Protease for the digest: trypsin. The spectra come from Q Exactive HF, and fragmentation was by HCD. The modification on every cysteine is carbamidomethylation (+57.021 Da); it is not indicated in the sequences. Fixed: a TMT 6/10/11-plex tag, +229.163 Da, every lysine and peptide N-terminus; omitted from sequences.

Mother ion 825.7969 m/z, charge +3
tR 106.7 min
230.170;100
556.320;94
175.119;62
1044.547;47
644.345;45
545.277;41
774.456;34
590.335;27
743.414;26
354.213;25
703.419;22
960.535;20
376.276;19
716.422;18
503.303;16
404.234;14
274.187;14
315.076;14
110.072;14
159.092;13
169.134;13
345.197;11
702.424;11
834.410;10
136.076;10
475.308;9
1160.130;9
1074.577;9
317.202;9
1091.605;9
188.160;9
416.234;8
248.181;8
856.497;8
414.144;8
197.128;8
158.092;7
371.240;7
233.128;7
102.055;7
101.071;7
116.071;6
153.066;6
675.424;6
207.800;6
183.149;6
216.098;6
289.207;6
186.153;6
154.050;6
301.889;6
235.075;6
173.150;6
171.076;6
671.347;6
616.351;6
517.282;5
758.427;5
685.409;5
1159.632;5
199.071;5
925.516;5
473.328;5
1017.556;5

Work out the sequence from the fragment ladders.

The neutral mass calculated from the precursor m/z 825.7969 and charge 3+ is 2474.369 Da.

The y series goes from the C-terminus, and its starting value is water plus a proton (19.018):
y1 175.119: +156.101 = R
y2 274.187: +99.068 = V
y3 371.240: +97.053 = P
y ion 556.320: +185.080 = a gap that could be A + N, or G + Q
y ion 671.347: +115.027 = D
y ion 834.410: +163.063 = Y
y ion 1044.547: +210.137 = a gap that could be L/I + P
Beyond the last y ion, up to the whole peptide (MH+): 1430.83 = an open gap

The b series is read from the N-terminus and starts from a proton (1.007):
b1 317.202: +316.195 = S with the terminal +229.16
b2 404.234: +87.032 = S
b3 503.303: +99.069 = V
b4 590.335: +87.032 = S
b5 703.419: +113.084 = L/I
b6 774.456: +71.037 = A
b7 960.535: +186.079 = W
b8 1074.577: +114.042 = N

b 1074.577 plus y 1044.547 differs from the neutral mass plus two protons by 357.26 = K(+229.16)

Putting the steps together: SSVSLAWNK<gap 210.137>YD<gap 185.080>PVR. This is not a full sequence. Leu and Ile weigh the same, so both are written L.

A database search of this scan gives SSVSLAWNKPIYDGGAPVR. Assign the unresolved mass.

Gap 210.137 -> PI (210.137)
Gap 185.080 -> GGA (185.080)
Its calculated mass is 2474.369 Da, and the precursor gives 2474.369.

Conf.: 99%
Ion assignments: {"y1": 175.12, "y2": 274.19, "y3": 371.24, "y6": 556.32, "y7": 671.35, "y8": 834.41, "y10": 1044.55, "y12++": 758.43, "b1": 317.20, "b2": 404.23, "b3": 503.30, "b4": 590.34, "b5": 703.42, "b6": 774.46, "b7": 960.54, "b8": 1074.58, "b9++": 716.42, "b15++": 1017.56, "y1-NH3": 158.09, "y3-NH3": 354.21, "b5-H2O": 685.41, "a1": 289.21, "a3": 475.31, "a5": 675.42, "int(PV-CO)": 169.13, "int(PV)": 197.13, "immonium Y": 136.08, "immonium W": 159.09, "tag ion": 230.17}